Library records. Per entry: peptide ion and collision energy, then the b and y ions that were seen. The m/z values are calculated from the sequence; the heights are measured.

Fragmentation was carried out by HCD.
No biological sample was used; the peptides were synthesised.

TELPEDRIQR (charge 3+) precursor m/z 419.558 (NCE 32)
175.12 Th / 15 y1
231.10 Th / 35 b2
286.68 Th / 18 y4^2
303.18 Th / 2 y2
344.20 Th / 22 y5^2
408.72 Th / 5 y6^2
416.26 Th / 3 y3
441.23 Th / 1 b4
457.25 Th / 100 y7^2
513.79 Th / 72 y8^2
572.36 Th / 2 y4
578.31 Th / 17 y9^2
687.39 Th / 1 y5
816.43 Th / 1 y6
913.48 Th / 1 y7

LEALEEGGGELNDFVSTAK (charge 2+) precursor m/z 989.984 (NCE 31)
147.11 Th / 5 y1
218.15 Th / 8 y2
243.13 Th / 64 b2
314.17 Th / 100 b3
319.20 Th / 9 y3
406.23 Th / 40 y4
427.26 Th / 11 b4
505.30 Th / 13 y5
556.30 Th / 9 b5
652.37 Th / 15 y6
685.34 Th / 4 b6
712.34 Th / 1 y14^2
742.36 Th / 2 b7
767.39 Th / 9 y7
776.86 Th / 1 y15^2
799.38 Th / 1 b8
833.40 Th / 1 y16^2
856.40 Th / 2 b9
868.92 Th / 1 y17^2
881.44 Th / 15 y8
985.45 Th / 3 b10
994.52 Th / 13 y9
1098.53 Th / 1 b11
1123.56 Th / 5 y10
1180.58 Th / 10 y11
1212.57 Th / 1 b12
1237.61 Th / 15 y12
1294.63 Th / 38 y13
1327.60 Th / 1 b13
1423.67 Th / 22 y14
1552.71 Th / 15 y15
1665.80 Th / 2 y16
1736.83 Th / 2 y17

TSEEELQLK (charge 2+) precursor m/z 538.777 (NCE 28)
147.11 Th / 14 y1
189.09 Th / 57 b2
260.20 Th / 20 y2
318.13 Th / 6 b3
388.26 Th / 18 y3
444.74 Th / 5 y7^2
447.17 Th / 5 b4
488.25 Th / 9 y8^2
501.34 Th / 20 y4
576.21 Th / 3 b5
630.38 Th / 31 y5
689.30 Th / 3 b6
759.42 Th / 65 y6
817.36 Th / 3 b7
888.47 Th / 100 y7
930.44 Th / 2 b8
975.50 Th / 34 y8

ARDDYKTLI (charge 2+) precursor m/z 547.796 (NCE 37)
132.10 Th / 11 y1
228.15 Th / 4 b2
245.19 Th / 17 y2
343.17 Th / 7 b3
375.18 Th / 2 b6^2
425.71 Th / 36 b7^2
458.20 Th / 100 b4
482.25 Th / 8 b8^2
621.26 Th / 43 b5
749.36 Th / 78 b6
850.41 Th / 11 b7
963.49 Th / 2 b8

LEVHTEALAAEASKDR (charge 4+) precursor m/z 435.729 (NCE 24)
175.12 Th / 7 y1
240.13 Th / 3 b4^2
243.13 Th / 24 b2
253.14 Th / 4 y4^2
283.15 Th / 1 y8^3
288.66 Th / 16 y5^2
290.15 Th / 4 y2
290.66 Th / 1 b5^2
320.84 Th / 2 y9^3
353.18 Th / 7 y6^2
355.18 Th / 6 b6^2
388.70 Th / 22 y7^2
390.70 Th / 5 b7^2
418.24 Th / 7 y3
421.22 Th / 3 y12^3
424.22 Th / 46 y8^2
447.24 Th / 2 b8^2
466.90 Th / 49 y13^3
479.26 Th / 4 b4
480.76 Th / 21 y9^2
482.76 Th / 4 b9^2
499.93 Th / 100 y14^3
505.27 Th / 25 y4
516.28 Th / 28 y10^2
518.28 Th / 1 b10^2
542.94 Th / 98 y15^3
576.31 Th / 27 y5
580.31 Th / 1 b5
580.80 Th / 14 y11^2
631.32 Th / 47 y12^2
699.85 Th / 12 y13^2
705.35 Th / 17 y6
709.35 Th / 3 b6
776.39 Th / 14 y7
780.39 Th / 20 b7
847.43 Th / 8 y8
893.47 Th / 5 b8
964.51 Th / 2 b9

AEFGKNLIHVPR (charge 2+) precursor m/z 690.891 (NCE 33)
175.12 Th / 23 y1
201.09 Th / 36 b2
272.17 Th / 100 y2
348.16 Th / 6 b3
371.24 Th / 40 y3
405.18 Th / 4 b4
424.76 Th / 4 y7^2
488.81 Th / 16 y8^2
505.77 Th / 3 b9^2
508.30 Th / 73 y4
517.32 Th / 29 y9^2
533.27 Th / 5 b5
590.85 Th / 89 y10^2
621.38 Th / 48 y5
647.31 Th / 11 b6
655.37 Th / 12 y11^2
734.47 Th / 38 y6
760.40 Th / 11 b7
848.51 Th / 83 y7
873.48 Th / 9 b8
976.61 Th / 12 y8
1010.54 Th / 13 b9
1033.63 Th / 31 y9
1109.61 Th / 20 b10
1180.69 Th / 16 y10

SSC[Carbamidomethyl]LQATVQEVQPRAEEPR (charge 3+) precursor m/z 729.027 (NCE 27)
175.12 Th / 3 y1
272.17 Th / 13 y2
335.10 Th / 22 b3
427.73 Th / 4 y7^2
448.19 Th / 12 b4
541.29 Th / 6 y9^2
576.24 Th / 4 b5
647.28 Th / 5 b6
669.84 Th / 29 y11^2
719.38 Th / 26 y12^2
769.90 Th / 59 y13^2
805.42 Th / 100 y14^2
869.45 Th / 91 y15^2
925.99 Th / 39 y16^2
1006.00 Th / 7 y17^2